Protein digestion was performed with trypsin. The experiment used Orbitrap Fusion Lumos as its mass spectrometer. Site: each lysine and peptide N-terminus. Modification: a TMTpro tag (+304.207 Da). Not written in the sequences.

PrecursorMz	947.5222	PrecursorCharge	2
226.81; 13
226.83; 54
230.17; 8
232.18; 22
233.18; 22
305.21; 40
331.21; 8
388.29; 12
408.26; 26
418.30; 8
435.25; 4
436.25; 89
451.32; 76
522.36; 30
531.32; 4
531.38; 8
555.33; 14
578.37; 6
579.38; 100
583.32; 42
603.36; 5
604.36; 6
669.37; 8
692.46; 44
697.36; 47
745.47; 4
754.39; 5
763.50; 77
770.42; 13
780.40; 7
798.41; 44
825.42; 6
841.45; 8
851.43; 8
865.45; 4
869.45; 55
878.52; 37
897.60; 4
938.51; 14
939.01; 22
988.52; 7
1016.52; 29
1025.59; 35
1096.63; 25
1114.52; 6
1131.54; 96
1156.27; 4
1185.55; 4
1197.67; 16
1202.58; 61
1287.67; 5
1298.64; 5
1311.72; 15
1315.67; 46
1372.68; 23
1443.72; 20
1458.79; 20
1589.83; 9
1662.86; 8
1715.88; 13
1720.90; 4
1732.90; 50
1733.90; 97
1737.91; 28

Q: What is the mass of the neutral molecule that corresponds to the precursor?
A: 1893.030 Da [(m/z − 1.00728) × 2].

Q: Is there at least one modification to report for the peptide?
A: No modification to report.

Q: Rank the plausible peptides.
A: MFNTAFDALGAK [99%]

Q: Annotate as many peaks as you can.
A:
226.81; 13 [unassigned]
226.83; 54 [unassigned]
230.17; 8 [unassigned]
232.18; 22 [unassigned]
233.18; 22 [unassigned]
305.21; 40 [intact tag]
331.21; 8 [unassigned]
388.29; 12 [unassigned]
408.26; 26 [a_1]
418.30; 8 [unassigned]
435.25; 4 [unassigned]
436.25; 89 [b_1]
451.32; 76 [y_1]
522.36; 30 [y_2]
531.32; 4 [unassigned]
531.38; 8 [unassigned]
555.33; 14 [a_2]
578.37; 6 [unassigned]
579.38; 100 [y_3]
583.32; 42 [b_2]
603.36; 5 [unassigned]
604.36; 6 [unassigned]
669.37; 8 [a_3]
692.46; 44 [y_4]
697.36; 47 [b_3]
745.47; 4 [unassigned]
754.39; 5 [unassigned]
763.50; 77 [y_5]
770.42; 13 [a_4]
780.40; 7 [b_4-H2O]
798.41; 44 [b_4]
825.42; 6 [unassigned]
841.45; 8 [a_5]
851.43; 8 [b_5-H2O]
865.45; 4 [unassigned]
869.45; 55 [b_5]
878.52; 37 [y_6]
897.60; 4 [unassigned]
938.51; 14 [parent-H2O++]
939.01; 22 [parent-NH3++]
988.52; 7 [a_6]
1016.52; 29 [b_6]
1025.59; 35 [y_7]
1096.63; 25 [y_8]
1114.52; 6 [b_7-NH3]
1131.54; 96 [b_7]
1156.27; 4 [unassigned]
1185.55; 4 [b_8-NH3]
1197.67; 16 [y_9]
1202.58; 61 [b_8]
1287.67; 5 [a_9]
1298.64; 5 [b_9-NH3]
1311.72; 15 [y_10]
1315.67; 46 [b_9]
1372.68; 23 [b_10]
1443.72; 20 [b_11]
1458.79; 20 [y_11]
1589.83; 9 [unassigned]
1662.86; 8 [unassigned]
1715.88; 13 [unassigned]
1720.90; 4 [unassigned]
1732.90; 50 [unassigned]
1733.90; 97 [unassigned]
1737.91; 28 [unassigned]

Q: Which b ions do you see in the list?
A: b1, b2, b3, b4, b5, b6, b7, b8, b9, b10 and b11.

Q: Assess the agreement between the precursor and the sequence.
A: m/z (calc) = 947.5231; error = -0.9 ppm.

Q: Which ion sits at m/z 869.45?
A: That's b_5 at m/z 869.45, in other words the first 5 residues (MFNTA), charge 1+.